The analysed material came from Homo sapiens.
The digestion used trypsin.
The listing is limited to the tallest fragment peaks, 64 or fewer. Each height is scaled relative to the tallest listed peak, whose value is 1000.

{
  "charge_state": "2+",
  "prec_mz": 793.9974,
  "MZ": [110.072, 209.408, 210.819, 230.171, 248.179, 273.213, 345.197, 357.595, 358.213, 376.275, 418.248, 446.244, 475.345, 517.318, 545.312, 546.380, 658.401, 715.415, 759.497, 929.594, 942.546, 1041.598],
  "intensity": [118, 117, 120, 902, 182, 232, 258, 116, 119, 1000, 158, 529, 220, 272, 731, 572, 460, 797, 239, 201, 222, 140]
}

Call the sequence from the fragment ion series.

A precursor at m/z 793.9974 with charge 2+ means a neutral mass of 1585.980 Da.

y series | from C-terminus | start H2O + H+ (19.018):
y1 376.275: +357.257 = K(+229.16)
y2 475.345: +99.070 = V
y3 546.380: +71.035 = A
y5 759.497: +213.117 = a gap that may be G + R, or N + V (this step gives no order)
y7 929.594: +170.097 = a gap that may be A + V, or G + L/I (this step gives no order)
Subtract the last y ion from the whole peptide (MH+): 657.39 = a stretch that the mass alone does not identify

b-ion ladder, read starting at the N-terminus, from a single proton (1.007):
b1 345.197: +344.190 = D with the terminal +229.16
b2 446.244: +101.047 = T
b3 545.312: +99.068 = V
b4 658.401: +113.089 = L/I
b5 715.415: +57.014 = G
b7 942.546: +227.131 = a gap that may be A + R, or L/I + N, or Q + V (this step gives no order)
b8 1041.598: +99.052 = V
Delta mass, final b ion to full peptide (MH+ minus water): 527.38 = a stretch that the mass alone does not identify

Joining the ladders at b 715.415 and y 759.497: 113.08 = L/I
Joining the ladders at b 942.546 and y 759.497: 114.05 = N

The spectrum matches [+229.1629]-DTVLGINVAVK[+229.1629], whose calculated mass is 1585.981 Da. Caveat: nothing in these steps tells L from I.

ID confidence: very strong, 99%
Peak identities:
intact tag 230.171
b1 345.197
y1 376.275
a2 418.248
b2 446.244
y2 475.345
a3 517.318
b3 545.312
y3 546.380
b4 658.401
b5 715.415
y5 759.497
y7 929.594
b7 942.546
b8 1041.598